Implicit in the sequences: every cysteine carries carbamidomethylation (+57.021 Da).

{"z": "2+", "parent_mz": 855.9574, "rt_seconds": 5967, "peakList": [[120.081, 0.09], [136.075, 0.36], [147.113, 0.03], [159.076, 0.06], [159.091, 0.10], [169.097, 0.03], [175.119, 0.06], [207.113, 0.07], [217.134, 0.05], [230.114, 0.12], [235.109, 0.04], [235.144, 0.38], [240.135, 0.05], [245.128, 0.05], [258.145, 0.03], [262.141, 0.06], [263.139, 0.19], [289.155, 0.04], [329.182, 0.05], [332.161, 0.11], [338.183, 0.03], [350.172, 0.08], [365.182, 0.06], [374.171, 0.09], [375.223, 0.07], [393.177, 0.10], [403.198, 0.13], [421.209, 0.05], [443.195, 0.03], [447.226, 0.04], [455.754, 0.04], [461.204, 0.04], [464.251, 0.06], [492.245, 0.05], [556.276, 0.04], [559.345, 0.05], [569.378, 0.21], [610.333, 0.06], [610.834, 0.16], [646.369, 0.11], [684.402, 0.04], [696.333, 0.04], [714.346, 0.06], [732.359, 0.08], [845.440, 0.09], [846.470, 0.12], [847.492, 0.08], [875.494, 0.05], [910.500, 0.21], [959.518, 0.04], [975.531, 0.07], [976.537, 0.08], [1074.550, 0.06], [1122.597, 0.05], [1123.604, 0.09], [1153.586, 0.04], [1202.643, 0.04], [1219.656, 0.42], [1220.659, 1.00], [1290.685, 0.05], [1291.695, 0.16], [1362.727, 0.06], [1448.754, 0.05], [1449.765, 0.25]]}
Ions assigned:
ion	m/z
y1	147.113
y2	262.141
y3	375.223
y5	559.345
y6	646.369
y9	975.531
y10	1122.597
y11	1219.656
y11(2+)	610.333
y12	1290.685
y14	1448.754
b2	263.139
b3	350.172
b4	421.209
b5	492.245
b14	1449.765
y11-NH3	1202.643
b2-H2O	245.128
b3-H2O	332.161
b4-H2O	403.198
a2	235.144
a5	464.251
internal SA	159.076
internal AP	169.097
internal SAA	230.114
internal AAP	240.135
internal VSA	258.145
internal VSAA	329.182
internal PFE	374.171
internal PFES	461.204
Imm-F	120.081
Imm-Y	136.075
y9 iso1	976.537
Sequence: YVSAAPFESLSAIIDK, 0.90
Formula: C79H123N17O25
Theoretical neutral mass: 1709.8876 Da
Intensity explained: 51%
Protein: Uncharacterized protein (TGME49_266435, S8G7E2)
Protein's organism: Toxoplasma gondii
Order not shown by the fragments: Y1-V2, E8-L10, A12-I13
Probable second peptide in the scan: TVHPVVLEFESSSGWPEDPLAIR, 3+, precursor 855.77. Ions: y1 175.119, b3 338.183, y5 569.378, y6 684.402, b8 875.494, y8 910.500

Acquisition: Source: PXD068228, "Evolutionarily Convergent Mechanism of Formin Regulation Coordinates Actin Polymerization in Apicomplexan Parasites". This sample is of Toxoplasma gondii ME49 origin. Experimental condition: strain: ME49; extract: in-gel tryptic digest. Protease: trypsin. Data acquired on Orbitrap Eclipse.